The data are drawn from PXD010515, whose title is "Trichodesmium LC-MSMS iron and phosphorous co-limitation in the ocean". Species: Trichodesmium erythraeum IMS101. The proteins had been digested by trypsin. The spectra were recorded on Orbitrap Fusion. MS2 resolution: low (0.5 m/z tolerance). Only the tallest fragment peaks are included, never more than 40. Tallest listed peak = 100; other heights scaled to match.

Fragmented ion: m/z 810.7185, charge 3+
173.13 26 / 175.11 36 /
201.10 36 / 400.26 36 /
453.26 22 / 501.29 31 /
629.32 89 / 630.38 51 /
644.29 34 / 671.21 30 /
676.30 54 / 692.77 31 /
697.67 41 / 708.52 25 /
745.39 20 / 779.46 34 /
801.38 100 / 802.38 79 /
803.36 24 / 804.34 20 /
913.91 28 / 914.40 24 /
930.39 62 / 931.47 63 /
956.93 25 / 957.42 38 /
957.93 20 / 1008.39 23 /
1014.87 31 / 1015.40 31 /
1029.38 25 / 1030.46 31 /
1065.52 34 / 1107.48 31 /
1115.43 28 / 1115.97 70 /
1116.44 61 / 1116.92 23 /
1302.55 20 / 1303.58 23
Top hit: VTTTDSGLQYVDVVEGDGATPQR and a sodium ion in place of a proton (+21.982 Da), position not fixed by the fragments (confidence 0.90)
From protein: Peptidyl-prolyl cis-trans isomerase (Tery_1467, Q115R7)
Fragment annotation: 175.11 y1 | 400.26 y3 | 501.29 y4 | 629.32 y6 | 801.38 y8 | 930.39 y9 | 1029.38 y10 | 913.91 y17++ | 957.42 y18++ | 1014.87 y19++ | 1115.97 y21++ | 201.10 b2 | 1302.55 b12 | 644.29 b7-H2O | 173.13 a2